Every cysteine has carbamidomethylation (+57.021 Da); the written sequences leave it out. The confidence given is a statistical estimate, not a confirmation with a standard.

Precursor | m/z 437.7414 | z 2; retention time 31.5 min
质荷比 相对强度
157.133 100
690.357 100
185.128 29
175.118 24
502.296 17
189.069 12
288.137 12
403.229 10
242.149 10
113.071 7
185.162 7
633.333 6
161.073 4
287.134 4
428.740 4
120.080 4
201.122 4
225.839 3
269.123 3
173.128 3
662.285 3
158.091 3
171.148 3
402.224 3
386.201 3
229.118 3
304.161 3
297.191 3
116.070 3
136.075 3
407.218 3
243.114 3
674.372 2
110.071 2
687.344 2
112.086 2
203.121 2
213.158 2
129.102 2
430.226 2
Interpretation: AIGMVVER
Confidence: 0.99
Molecular formula: C37H67N11O11S
Calculated mass: 873.4742 Da
Error: -6.8 ppm
Matched intensity: 85%
Bonds covered: 7 of 7
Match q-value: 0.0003
From protein: Actin-like protein 6A (ACTL6A, O96019)
Location: 40-47
Precursor neutral mass: 873.468 Da
Peptide ends: one end was not made by the enzyme
Residues the ladder does not order: none
What each peak is: 175.118: y1, 304.161: y2, 403.229: y3, 502.296: y4, 633.333: y5, 690.357: y6, 402.224: y7²⁺, 185.128: b2, 242.149: b3, 158.091: y1-NH3, 287.134: y2-NH3, 386.201: y3-NH3, 157.133: a2, 428.740: precursor-H2O²⁺, 161.073: int GM-CO, 189.069: int GM, 201.122: int VE-CO, 229.118: int VE, 288.137: int GMV, 112.086: immonium R-NH3

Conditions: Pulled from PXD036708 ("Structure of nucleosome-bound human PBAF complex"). Species sampled: Homo sapiens. PBAF (expressed in Expi293F cells) mixed 1:1 with acetylated nucleosome plus ADP-BeF3, cross-linked with DSS, acetone precipitated, reduced, alkylated, trypsin digested, C18 desalted; EASY-nLC, Q Exactive DDA, pLink2 analysis. Recorded for this sample: strain: Expi293F; material: purified recombinant PBAF complex bound to acetylated nucleosome; treatment: DSS cross-linking with ADP-BeF3. Enzymatic digestion was performed using trypsin. The peptide ions were fragmented by HCD; the mass spectrometer was Q Exactive.